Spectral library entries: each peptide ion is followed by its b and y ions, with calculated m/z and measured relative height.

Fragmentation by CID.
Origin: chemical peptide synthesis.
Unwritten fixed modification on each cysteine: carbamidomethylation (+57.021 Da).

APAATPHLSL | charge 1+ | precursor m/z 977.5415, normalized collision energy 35
311.171 → 1 [b4]
412.219 → 5 [b5]
469.277 → 66 [y4]
509.272 → 5 [b6]
566.330 → 999 [y5]
646.331 → 87 [b7]
667.377 → 90 [y6]
738.414 → 268 [y7]
759.415 → 831 [b8]
809.452 → 147 [y8]
846.447 → 399 [b9]
906.504 → 56 [y9]

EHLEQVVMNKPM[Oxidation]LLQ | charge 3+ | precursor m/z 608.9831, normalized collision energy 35
260.160 → 15 [y2]
267.109 → 1 [b2]
319.151 → 2 [b5^2+]
368.685 → 10 [b6^2+]
373.217 → 6 [y6^2+]
373.245 → 6 [y3]
380.193 → 2 [b3]
418.219 → 75 [b7^2+]
430.239 → 7 [y7^2+]
483.739 → 47 [b8^2+]
495.759 → 52 [y8^2+]
509.235 → 3 [b4]
520.280 → 2 [y4]
540.761 → 17 [b9^2+]
545.293 → 29 [y9^2+]
594.828 → 5 [y10^2+]
617.333 → 41 [y5]
637.294 → 11 [b5]
653.335 → 1 [b11^2+]
658.857 → 1 [y11^2+]
723.378 → 1 [y12^2+]
726.852 → 24 [b12^2+]
736.362 → 63 [b6]
745.428 → 17 [y6]
783.394 → 188 [b13^2+]
835.431 → 81 [b7]
839.936 → 999 [b14^2+]
859.471 → 56 [y7]
966.471 → 16 [b8]
990.511 → 60 [y8]
1080.514 → 14 [b9]
1089.579 → 5 [y9]
1188.648 → 1 [y10]
1208.609 → 1 [b10]

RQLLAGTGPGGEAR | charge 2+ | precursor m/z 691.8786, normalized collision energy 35
246.156 → 565 [y2]
285.167 → 33 [b2]
322.162 → 9 [y7^2+]
375.199 → 10 [y3]
398.251 → 67 [b3]
399.235 → 19 [b8^2+]
401.196 → 6 [y9^2+]
432.220 → 28 [y4]
476.272 → 15 [b10^2+]
489.242 → 11 [y5]
493.257 → 14 [y11^2+]
504.783 → 8 [b11^2+]
511.335 → 140 [b4]
569.304 → 55 [b12^2+]
582.372 → 175 [b5]
586.294 → 141 [y6]
604.823 → 48 [b13^2+]
639.394 → 91 [b6]
643.316 → 163 [y7]
740.441 → 240 [b7]
744.363 → 58 [y8]
797.463 → 195 [b8]
801.385 → 156 [y9]
872.422 → 159 [y10]
894.516 → 11 [b9]
951.537 → 74 [b10]
985.506 → 135 [y11]
1008.559 → 85 [b11]
1098.590 → 187 [y12]
1137.601 → 999 [b12]
1208.638 → 218 [b13]
1226.649 → 364 [y13]

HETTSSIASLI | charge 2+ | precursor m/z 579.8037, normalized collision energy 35
245.186 → 60 [y2]
267.109 → 2 [b2]
278.622 → 1 [b5^2+]
322.138 → 1 [b6^2+]
332.218 → 46 [y3]
368.156 → 3 [b3]
378.680 → 9 [b7^2+]
403.255 → 78 [y4]
414.198 → 33 [b8^2+]
457.714 → 153 [b9^2+]
469.204 → 9 [b4]
514.256 → 999 [b10^2+]
516.339 → 20 [y5]
556.236 → 21 [b5]
603.371 → 11 [y6]
643.268 → 21 [b6]
690.403 → 7 [y7]
756.352 → 127 [b7]
791.451 → 3 [y8]
827.389 → 175 [b8]
892.499 → 1 [y9]
914.421 → 222 [b9]
1027.505 → 62 [b10]

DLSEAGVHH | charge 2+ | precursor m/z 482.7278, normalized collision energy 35
156.077 → 70 [y1]
225.116 → 2 [y4^2+]
229.118 → 271 [b2]
260.635 → 7 [y5^2+]
293.136 → 78 [y2]
316.150 → 126 [b3]
325.156 → 5 [y6^2+]
368.672 → 541 [y7^2+]
392.204 → 53 [y3]
405.193 → 2 [b8^2+]
425.214 → 160 [y8^2+]
445.193 → 56 [b4]
449.226 → 459 [y4]
516.230 → 92 [b5]
520.263 → 507 [y5]
573.251 → 32 [b6]
649.305 → 294 [y6]
672.320 → 56 [b7]
736.337 → 999 [y7]
809.379 → 132 [b8]

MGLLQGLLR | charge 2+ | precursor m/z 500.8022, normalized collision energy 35
175.119 → 58 [y1]
189.069 → 126 [b2]
229.658 → 3 [y4^2+]
288.203 → 155 [y2]
293.687 → 10 [y5^2+]
302.153 → 506 [b3]
350.229 → 34 [y6^2+]
401.287 → 62 [y3]
406.771 → 135 [y7^2+]
415.237 → 212 [b4]
435.282 → 33 [y8^2+]
458.309 → 779 [y4]
543.296 → 224 [b5]
586.367 → 999 [y5]
600.317 → 21 [b6]
699.451 → 641 [y6]
713.401 → 78 [b7]
812.535 → 100 [y7]
826.486 → 86 [b8]
869.557 → 256 [y8]

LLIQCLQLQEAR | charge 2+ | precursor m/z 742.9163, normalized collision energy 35
227.175 → 58 [b2]
246.156 → 113 [y2]
340.259 → 59 [b3]
375.199 → 237 [y3]
429.246 → 12 [y7^2+]
468.318 → 87 [b4]
503.257 → 400 [y4]
509.261 → 25 [y8^2+]
573.290 → 448 [y9^2+]
616.341 → 555 [y5]
628.349 → 204 [b5]
629.832 → 999 [y10^2+]
686.374 → 223 [y11^2+]
857.484 → 571 [y7]
869.491 → 287 [b7]
982.575 → 302 [b8]
1017.515 → 831 [y8]
1110.634 → 212 [b9]
1145.573 → 382 [y9]
1239.677 → 124 [b10]
1258.657 → 118 [y10]
1310.714 → 116 [b11]

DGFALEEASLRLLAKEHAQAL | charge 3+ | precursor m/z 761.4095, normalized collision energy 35
270.150 → 11 [y5^2+]
320.124 → 166 [b3]
331.198 → 20 [y3]
391.161 → 122 [b4]
402.235 → 23 [y4]
434.238 → 11 [y8^2+]
490.780 → 6 [y9^2+]
504.245 → 76 [b5]
539.294 → 33 [y5]
547.322 → 20 [y10^2+]
595.296 → 220 [b11^2+]
625.372 → 90 [y11^2+]
633.288 → 58 [b6]
651.838 → 120 [b12^2+]
668.336 → 49 [y6]
681.914 → 73 [y12^2+]
708.380 → 190 [b13^2+]
725.430 → 239 [y13^2+]
743.899 → 228 [b14^2+]
796.431 → 70 [y7]
825.470 → 333 [y15^2+]
833.368 → 35 [b8]
867.468 → 204 [y8]
872.467 → 95 [b16^2+]
889.992 → 947 [y16^2+]
920.400 → 43 [b9]
940.997 → 96 [b17^2+]
946.534 → 906 [y17^2+]
976.515 → 176 [b18^2+]
980.552 → 66 [y9]
982.052 → 999 [y18^2+]
1033.484 → 29 [b10]
1040.545 → 177 [b19^2+]
1055.586 → 36 [y19^2+]
1076.063 → 200 [b20^2+]
1093.636 → 55 [y10]
1189.585 → 13 [b11]
1302.669 → 33 [b12]
1415.753 → 19 [b13]
1449.854 → 7 [y13]
1486.790 → 22 [b14]
1743.928 → 1 [b16]

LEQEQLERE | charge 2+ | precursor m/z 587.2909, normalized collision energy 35
243.134 → 312 [b2]
304.162 → 671 [y2]
337.677 → 17 [y5^2+]
371.193 → 201 [b3]
433.204 → 678 [y3]
466.228 → 798 [y7^2+]
500.235 → 314 [b4]
513.764 → 999 [b8^2+]
530.749 → 120 [y8^2+]
546.288 → 593 [y4]
628.294 → 226 [b5]
674.347 → 406 [y5]
741.378 → 327 [b6]
803.389 → 576 [y6]
870.420 → 396 [b7]
931.448 → 887 [y7]
1026.521 → 134 [b8]
1060.491 → 42 [y8]